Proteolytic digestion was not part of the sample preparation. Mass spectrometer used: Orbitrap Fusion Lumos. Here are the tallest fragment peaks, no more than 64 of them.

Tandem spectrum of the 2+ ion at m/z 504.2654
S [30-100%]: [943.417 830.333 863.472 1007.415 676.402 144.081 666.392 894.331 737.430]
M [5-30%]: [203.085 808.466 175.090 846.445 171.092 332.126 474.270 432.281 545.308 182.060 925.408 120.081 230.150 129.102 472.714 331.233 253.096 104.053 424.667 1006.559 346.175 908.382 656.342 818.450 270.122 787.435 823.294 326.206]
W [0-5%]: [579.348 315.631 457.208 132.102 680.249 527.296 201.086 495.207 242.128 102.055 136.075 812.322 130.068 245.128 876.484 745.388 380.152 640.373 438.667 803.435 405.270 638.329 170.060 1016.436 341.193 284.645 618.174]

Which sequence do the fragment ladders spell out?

Precursor m/z 504.2654 at 2+ works out to 1006.516 Da neutral mass.

From the C-terminus, the y series, with water plus one proton (19.018) as its origin:
y1 132.102: +113.084 = L/I
y3 331.233: +199.131 = a gap, perhaps A + K
y4 432.281: +101.048 = T
y5 579.348: +147.067 = F
y6 676.402: +97.054 = P
y8 876.484: +200.082 = a gap, perhaps A + E
From the end of the y ladder to the whole peptide (MH+): 131.04 = M

b series (read from the N-terminus; start 1.007, a proton):
b2 203.085: +202.078 = a gap, perhaps A + M, or C + V, or D + S, or T + T
b3 332.126: +129.041 = E

b 203.085 plus y 876.484 differs from the neutral mass plus two protons by 71.04 = A

Sequence with mass gaps: MAEPFT<gap 199.131>L. L is written for L/I.

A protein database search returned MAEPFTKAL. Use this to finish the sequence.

199.131 Da is KA, whose residues add up to 199.132.
The whole peptide comes to 1006.516 Da, against 1006.516 measured.

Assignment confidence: 0.99
Ion assignments:
- 102.06: imm(E)
- 104.05: imm(M)
- 120.08: imm(F)
- 132.10: y1
- 175.09: a2
- 203.09: b2
- 331.23: y3
- 332.13: b3
- 432.28: y4
- 579.35: y5
- 676.40: y6
- 787.44: y7-18
- 876.48: y8